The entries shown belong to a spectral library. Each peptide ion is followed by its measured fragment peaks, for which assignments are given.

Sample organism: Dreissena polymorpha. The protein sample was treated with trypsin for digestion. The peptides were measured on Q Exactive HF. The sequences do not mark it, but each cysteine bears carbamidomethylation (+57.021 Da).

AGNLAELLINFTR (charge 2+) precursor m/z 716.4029
```text
    110.072	88
    120.081	189 <F immonium>
    129.066	99 <b2>
    129.102	131
    133.061	101
    136.076	180
    141.103	88
    157.134	36 <internal LA-28>
    159.092	62
    169.098	95
    172.072	111 <internal GN>
    175.119	235 <y1>
    183.113	63
    185.129	75 <internal LA>
    197.128	61
    199.181	104 <internal LL-28>
    200.140	81 <internal NL-28>
    201.087	33 <internal AE>
    201.123	36
    215.139	34
    227.102	30
    227.176	57 <internal LL>
    228.135	97 <internal NL>
    240.135	71
    243.109	880 <b3>
    249.159	29
    259.140	34 <y2-17>
    269.125	86
    276.167	86 <y2>
    285.155	88 <internal GNL>
    301.151	144
    311.171	233
    314.171	76 <internal LAE>
    328.158	29
    328.197	233 <a4>
    337.187	39
    339.168	131 <b4-17>
    354.214	34
    356.189	158 <b4>
    365.182	80
    382.206	162
    406.210	30 <y3-17>
    410.205	128 <b5-17>
    422.202	36
    423.236	124 <y3>
    427.236	96
    511.251	32
    520.253	69 <y4-17>
    537.279	291 <y4>
    538.275	84
    539.247	36 <b6-17>
    543.255	103
    545.259	156
    633.331	33 <y5-17>
    650.361	469 <y5>
    652.331	70 <b7-17>
    669.357	30 <b7>
    763.447	600 <y6>
    876.530	588 <y7>
    987.560	69 <y8-18>
    1005.572	868 <y8>
    1059.601	38
    1076.609	999 <y9>
    1189.699	101 <y10>
```
Confidence: very high

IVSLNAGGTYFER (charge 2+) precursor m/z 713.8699
```text
    101.071	42
    104.053	44
    110.072	361
    112.087	47 <R-17 immonium>
    115.087	113
    120.081	486 <F immonium>
    129.102	496
    130.065	63
    130.086	57
    136.065	40
    136.076	430 <Y immonium>
    143.118	102
    147.113	163
    157.097	48
    158.092	114 <y1-17>
    159.092	117
    171.113	150
    173.128	470 <internal SL-28>
    175.119	480 <y1>
    183.113	39 <internal SL-18>
    185.165	999 <a2>
    186.088	66 <internal NA>
    187.108	63 <internal VS>
    201.124	247 <internal SL>
    213.160	527 <b2>
    226.119	168
    228.135	64 <internal LN>
    248.161	44
    262.151	119
    270.181	42
    282.181	359 <b3-18>
    300.192	290 <b3>
    304.939	44
    315.167	148 <internal SLN>
    336.202	41
    386.202	64 <internal SLNA>
    391.234	177
    430.196	42
    445.249	62
    451.229	58 <y3>
    614.288	105 <y4>
    665.314	63
    707.344	126
    772.359	194 <y6>
    773.378	45
    796.354	46
    818.423	56
    829.384	756 <y7>
    839.376	56
    841.361	40
    854.410	41
    855.400	40
    867.382	44
    868.384	64
    899.967	42
    900.422	508 <y8>
    931.501	48
    942.483	44
    981.419	143
    997.439	115 <y9-17>
    1014.462	827 <y9>
    1127.544	163 <y10>
    1197.578	100
    1214.579	803 <y11>
```
Confidence: very high